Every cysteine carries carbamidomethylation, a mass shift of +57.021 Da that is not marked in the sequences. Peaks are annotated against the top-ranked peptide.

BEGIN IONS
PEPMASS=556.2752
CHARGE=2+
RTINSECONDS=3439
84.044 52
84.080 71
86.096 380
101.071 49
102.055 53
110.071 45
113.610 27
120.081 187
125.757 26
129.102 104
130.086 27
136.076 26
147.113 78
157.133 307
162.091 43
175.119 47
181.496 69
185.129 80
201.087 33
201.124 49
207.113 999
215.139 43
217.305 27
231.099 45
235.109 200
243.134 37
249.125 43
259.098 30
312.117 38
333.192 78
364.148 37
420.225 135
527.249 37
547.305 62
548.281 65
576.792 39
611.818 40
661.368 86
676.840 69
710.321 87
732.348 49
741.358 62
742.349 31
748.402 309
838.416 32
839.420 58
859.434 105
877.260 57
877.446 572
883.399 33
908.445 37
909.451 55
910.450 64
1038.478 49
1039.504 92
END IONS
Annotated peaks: y1 +K (147.11), y2 +W (333.19), y3 +S (420.23), y4 +Q (548.28), y5 +L (661.37), y6 +S (748.40), y7 +E (877.45), b2 +SF (235.11), b3 +E (364.15), y1-H2O (129.10), y1-NH3 (130.09), y7-H2O (859.43), a2 (207.11), int(SL) (201.12), imm(E-H2O) (84.04), imm(K-NH3) (84.08), imm(L/I) (86.10), imm(Q) (101.07), imm(E) (102.06), imm(F) (120.08)
What it could be: {"SFESLQSWK": "99%"}
Precursor error: +1.1 ppm
Matched intensity: 65%
Bonds covered: 7 of 8
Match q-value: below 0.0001
From protein: GTPase RAB7 (RAB7, A0A125YNJ9)
Protein positions: 317-325
Taxon: Toxoplasma gondii
Observed mass: 1110.536 Da
Order taken from the database: S1-F2

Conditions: The biological material was derived from Toxoplasma gondii ME49. Bead-bound proteins boiled in reducing buffer, partly separated on 12% Bis-Tris gel, Coomassie-stained, excised, reduced, alkylated, trypsin-digested in gel; 2 h C18 nanoLC on Orbitrap Eclipse, data-dependent HCD MS2. The sample: strain: ME49; extract: in-gel tryptic digest. Digestion protease: trypsin. Spectrometer: Orbitrap Eclipse.